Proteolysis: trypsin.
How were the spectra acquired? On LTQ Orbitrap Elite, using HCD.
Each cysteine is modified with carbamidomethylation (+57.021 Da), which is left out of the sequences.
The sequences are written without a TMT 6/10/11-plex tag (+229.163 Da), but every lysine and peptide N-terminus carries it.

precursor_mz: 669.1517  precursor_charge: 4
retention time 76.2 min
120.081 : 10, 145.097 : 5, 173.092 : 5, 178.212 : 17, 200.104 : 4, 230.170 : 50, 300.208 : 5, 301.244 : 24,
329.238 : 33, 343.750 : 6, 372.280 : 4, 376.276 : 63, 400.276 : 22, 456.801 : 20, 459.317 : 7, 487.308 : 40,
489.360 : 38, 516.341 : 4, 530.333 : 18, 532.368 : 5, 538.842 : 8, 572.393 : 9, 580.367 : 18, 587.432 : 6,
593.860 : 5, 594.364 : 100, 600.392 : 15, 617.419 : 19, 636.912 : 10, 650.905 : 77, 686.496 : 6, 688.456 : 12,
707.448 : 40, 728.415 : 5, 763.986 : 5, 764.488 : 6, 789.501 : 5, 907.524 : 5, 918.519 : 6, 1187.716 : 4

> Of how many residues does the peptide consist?
Its length is 18 residues.

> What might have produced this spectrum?
KVPEFQLLIGDDATAQLK [almost certain]

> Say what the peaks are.
120.081 → immonium F
145.097 → internal AT-CO
173.092 → internal AT
200.104 → internal AQ
230.170 → cleaved tag
343.750 → b2^2
376.276 → y1
456.801 → b4^2
489.360 → y2
530.333 → b5^2
587.432 → b1
594.364 → b6^2
600.392 → y3-NH3
617.419 → y3
650.905 → b7^2
686.496 → b2
688.456 → y4
707.448 → b8^2
763.986 → b9^2
764.488 → b9^2 13C
789.501 → y5
907.524 → b12^2
1187.716 → b6